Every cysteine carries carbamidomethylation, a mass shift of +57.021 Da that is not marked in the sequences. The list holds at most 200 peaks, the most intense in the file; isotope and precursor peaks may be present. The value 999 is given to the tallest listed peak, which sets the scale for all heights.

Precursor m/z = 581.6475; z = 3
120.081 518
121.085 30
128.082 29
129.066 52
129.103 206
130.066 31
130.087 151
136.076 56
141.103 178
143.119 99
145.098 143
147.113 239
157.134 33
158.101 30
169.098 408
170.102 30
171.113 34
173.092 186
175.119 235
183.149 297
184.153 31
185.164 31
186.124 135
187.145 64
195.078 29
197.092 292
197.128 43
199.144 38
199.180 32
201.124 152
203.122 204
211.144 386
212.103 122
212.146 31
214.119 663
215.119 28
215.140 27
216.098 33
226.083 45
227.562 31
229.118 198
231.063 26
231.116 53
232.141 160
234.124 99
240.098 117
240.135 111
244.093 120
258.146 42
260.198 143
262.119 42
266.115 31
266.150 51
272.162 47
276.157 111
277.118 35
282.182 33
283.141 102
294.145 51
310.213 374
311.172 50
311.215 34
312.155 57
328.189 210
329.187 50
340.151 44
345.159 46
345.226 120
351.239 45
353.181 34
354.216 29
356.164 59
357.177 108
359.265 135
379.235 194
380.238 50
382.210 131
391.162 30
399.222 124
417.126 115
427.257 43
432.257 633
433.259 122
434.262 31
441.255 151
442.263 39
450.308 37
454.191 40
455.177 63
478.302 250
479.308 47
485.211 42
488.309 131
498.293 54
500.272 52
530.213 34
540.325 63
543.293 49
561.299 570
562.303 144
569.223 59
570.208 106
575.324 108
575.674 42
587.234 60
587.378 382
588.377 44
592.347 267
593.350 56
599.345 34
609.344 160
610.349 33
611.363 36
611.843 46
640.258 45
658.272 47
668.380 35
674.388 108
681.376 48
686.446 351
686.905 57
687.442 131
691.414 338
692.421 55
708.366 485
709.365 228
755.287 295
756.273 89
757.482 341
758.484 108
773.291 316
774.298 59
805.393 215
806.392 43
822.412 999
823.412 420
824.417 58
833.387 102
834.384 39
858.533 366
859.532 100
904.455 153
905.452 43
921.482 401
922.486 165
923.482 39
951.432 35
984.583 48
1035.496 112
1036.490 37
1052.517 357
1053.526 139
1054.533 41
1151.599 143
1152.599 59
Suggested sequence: VNPAPLVMVNFESLGR, probability 0.99
Modifications: none | Molecular formula: C78H127N21O22S | Calculated mass: 1741.9185 Da | Mass error: +1.2 ppm | Share of listed intensity explained: 64% | Organism: Paracoccus denitrificans
Peak identities: imm(F) (120.081) | imm(F) 13C (121.085) | int. PA-28 (141.103) | int. LG-28 (143.119) | int. PA (169.098) | int. PA 13C (170.102) | int. LG (171.113) | y(1) (175.119) | int. PL-28 (183.149) | int. PL-28 13C (184.153) | a(2) (186.124) | b(2)-17 (197.092) | int. SL (201.124) | int. VM-28 (203.122) | int. PL (211.144) | int. NP (212.103) | int. PL 13C (212.146) | b(2) (214.119) | int. VM (231.116) | y(2) (232.141) | int. NF-28 (234.124) | int. SLG-18 (240.135) | int. SLG (258.146) | int. NF (262.119) | int. PAP (266.150) | int. FE (277.118) | int. APL (282.182) | int. NPA (283.141) | b(3)-17 (294.145) | int. PLV (310.213) | b(3) (311.172) | int. PLV 13C (311.215) | int. MVN (345.159) | y(3) (345.226) | a(4) (354.216) | int. PAPL (379.235) | int. PAPL 13C (380.238) | b(4) (382.210) | int. NFE (391.162) | y(4) (432.257) | y(4) 13C (433.259) | y(4) 13C2 (434.262) | int. PLVM (441.255) | int. PLVM 13C (442.263) | int. PAPLV (478.302) | int. PAPLV 13C (479.308) | int. PLVMV (540.325) | y(5)-18 (543.293) | y(5) (561.299) | y(5) 13C (562.303) | b(6)-17 (575.324) | b(6) (592.347) | b(6) 13C (593.350) | int. PAPLVM (609.344) | int. PAPLVM 13C (610.349) | b(7)-17 (674.388) | b(7) (691.414) | b(7) 13C (692.421) | y(6) (708.366) | y(6) 13C (709.365) | y(7)-17 (805.393) | y(7)-17 13C (806.392) | y(7) (822.412) | y(7) 13C (823.412) | y(7) 13C2 (824.417) | y(8)-17 (904.455) | y(8)-17 13C (905.452) | y(8) (921.482) | y(8) 13C (922.486) | y(8) 13C2 (923.482) | y(9)-17 (1035.496) | y(9)-17 13C (1036.490) | y(9) (1052.517) | y(9) 13C (1053.526) | y(9) 13C2 (1054.533) | y(10) (1151.599) | y(10) 13C (1152.599)
Likely co-fragmented peptide: QDIDDADITAVVEVLK, 3+, precursor 581.97. Ions: y(1) (147.113) | b(2) (244.093) | y(2) (260.198) | b(3) (357.177) | y(3) (359.265) | y(4) (488.309) | b(5) (587.234) | y(5) (587.378) | b(6) (658.272) | y(6) (686.446) | y(7) (757.482) | b(7) (773.291) | y(8) (858.533)

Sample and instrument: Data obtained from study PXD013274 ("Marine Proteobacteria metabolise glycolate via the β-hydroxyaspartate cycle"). The sample analysed here came from Paracoccus denitrificans PD1222. The sample: strain: PD1222; material: cells; time: mid-exponential phase; extract: SDS lysate, tryptic peptides (SP3). Enzymatic digestion was performed using trypsin. MS instrument: Q Exactive.